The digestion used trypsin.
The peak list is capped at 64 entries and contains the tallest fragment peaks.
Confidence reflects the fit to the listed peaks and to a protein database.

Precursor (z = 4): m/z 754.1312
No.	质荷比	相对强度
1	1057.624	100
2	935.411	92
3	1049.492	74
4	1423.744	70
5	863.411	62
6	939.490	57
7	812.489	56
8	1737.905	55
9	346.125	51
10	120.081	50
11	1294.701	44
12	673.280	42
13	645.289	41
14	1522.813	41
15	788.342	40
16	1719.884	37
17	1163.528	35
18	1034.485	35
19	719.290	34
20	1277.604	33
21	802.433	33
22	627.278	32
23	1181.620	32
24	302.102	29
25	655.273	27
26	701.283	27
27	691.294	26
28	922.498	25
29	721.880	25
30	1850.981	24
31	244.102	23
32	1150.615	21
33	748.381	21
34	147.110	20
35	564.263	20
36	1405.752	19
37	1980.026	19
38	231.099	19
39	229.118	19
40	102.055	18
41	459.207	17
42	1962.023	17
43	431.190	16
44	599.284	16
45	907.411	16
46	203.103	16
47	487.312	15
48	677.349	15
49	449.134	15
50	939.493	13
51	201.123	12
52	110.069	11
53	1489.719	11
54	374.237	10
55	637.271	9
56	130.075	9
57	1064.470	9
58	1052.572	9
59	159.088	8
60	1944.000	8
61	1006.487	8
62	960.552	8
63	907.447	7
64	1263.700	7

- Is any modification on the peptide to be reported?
  No, none to report.

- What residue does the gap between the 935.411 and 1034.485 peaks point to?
  The residue matching the gap of 99.074 is valine (V), residue mass 99.068.

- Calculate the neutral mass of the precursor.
  3012.496 Da, from (m/z − 1.00728) × 4.

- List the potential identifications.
  #1 VNDKDTDFVELNTVELEIHEADIAGVK | firm

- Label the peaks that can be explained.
  102.06 is immonium E; 110.07 is immonium H; 120.08 is immonium F; 201.12 is int. TV; 229.12 is int. VE; 374.24 is y4; 459.21 is b8-18(2+); 788.34 is b7; 802.43 is y8; 907.41 is a8; 935.41 is b8; 939.49 is y9; 1006.49 is a9; 1034.49 is b9; 1052.57 is y10; 1163.53 is b10; 1181.62 is y11; 1294.70 is y12; 1423.74 is y13; 1522.81 is y14; 1719.88 is y16-18; 1737.91 is y16; 1850.98 is y17; 1962.02 is y18-18; 1980.03 is y18
Probably mixed in: TEDLWDALSDASGK/2 at m/z 754.35, with 231.10 is b2; 346.13 is b3; 564.26 is y6; 645.29 is b5; 677.35 is y7; 748.38 is y8; 863.41 is y9; 1049.49 is y10; 1277.60 is y12